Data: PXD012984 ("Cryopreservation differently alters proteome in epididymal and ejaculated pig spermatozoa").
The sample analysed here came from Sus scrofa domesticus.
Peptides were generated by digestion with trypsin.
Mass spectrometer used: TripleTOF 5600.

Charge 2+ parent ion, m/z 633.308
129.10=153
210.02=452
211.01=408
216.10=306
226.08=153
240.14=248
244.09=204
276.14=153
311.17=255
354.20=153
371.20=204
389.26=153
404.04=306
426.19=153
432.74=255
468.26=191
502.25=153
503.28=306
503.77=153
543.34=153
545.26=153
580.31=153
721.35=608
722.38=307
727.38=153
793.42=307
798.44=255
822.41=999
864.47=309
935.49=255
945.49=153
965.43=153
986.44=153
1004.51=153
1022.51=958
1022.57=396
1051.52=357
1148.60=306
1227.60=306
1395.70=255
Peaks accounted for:
503.28 y4+
721.35 y6+ +SM
822.41 y7+ +T
935.49 y8+ +L
1022.51 y9+ +S
244.09 b2+ +NE
545.26 b5+ +SLT
129.10 y1-H2O+
1004.51 y9-H2O+
226.08 b2-H2O+
426.19 b4-H2O+
216.10 a2+
Best match: NESLTSMNLEK - firm
Mods: none
Backbone bonds with an ion: 5 of 10
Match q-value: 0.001